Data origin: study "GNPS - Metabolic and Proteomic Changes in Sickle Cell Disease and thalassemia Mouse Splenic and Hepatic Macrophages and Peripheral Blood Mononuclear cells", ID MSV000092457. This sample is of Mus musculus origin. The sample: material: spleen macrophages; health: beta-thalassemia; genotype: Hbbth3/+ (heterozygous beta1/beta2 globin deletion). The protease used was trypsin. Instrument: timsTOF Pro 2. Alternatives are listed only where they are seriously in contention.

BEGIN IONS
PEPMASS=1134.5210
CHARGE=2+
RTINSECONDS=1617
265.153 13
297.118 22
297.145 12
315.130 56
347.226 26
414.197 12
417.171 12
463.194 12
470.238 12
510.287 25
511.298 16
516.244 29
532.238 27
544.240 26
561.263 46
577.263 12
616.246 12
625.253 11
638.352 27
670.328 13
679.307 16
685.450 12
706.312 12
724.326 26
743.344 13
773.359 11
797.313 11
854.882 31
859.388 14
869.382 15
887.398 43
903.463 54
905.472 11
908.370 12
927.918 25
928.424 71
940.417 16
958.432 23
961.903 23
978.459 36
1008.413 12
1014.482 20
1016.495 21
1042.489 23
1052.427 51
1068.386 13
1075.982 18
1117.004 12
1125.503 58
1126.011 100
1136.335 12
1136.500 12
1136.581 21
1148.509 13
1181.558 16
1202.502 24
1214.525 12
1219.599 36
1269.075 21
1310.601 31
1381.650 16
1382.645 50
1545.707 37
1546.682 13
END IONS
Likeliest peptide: EGQVFYYAEDYHQQYLSK
Confidence: 0.99
Modified residues: none
Precursor mass error: +4.6 ppm
Share of listed intensity explained: 45%
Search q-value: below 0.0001
Source protein: Mitochondrial peptide methionine sulfoxide reductase (Msra, Q9D6Y7)
Observed mass: 2267.027 Da
Residues the ladder does not order: E1-Q3, H12-Q13, L16-K18
Ions assigned: [(347.226, "y3"), (510.287, "y4"), (638.352, "y5"), (903.463, "y7"), (1181.558, "y9"), (1310.601, "y10"), (1381.650, "y11"), (927.918, "y14++"), (315.130, "b3"), (414.197, "b4"), (561.263, "b5"), (724.326, "b6"), (887.398, "b7"), (958.432, "b8"), (1202.502, "b10"), (297.118, "b3-H2O"), (544.240, "b5-NH3"), (706.312, "b6-H2O"), (869.382, "b7-H2O"), (940.417, "b8-H2O"), (1125.503, "prec-H2O++"), (1126.011, "prec-NH3++")]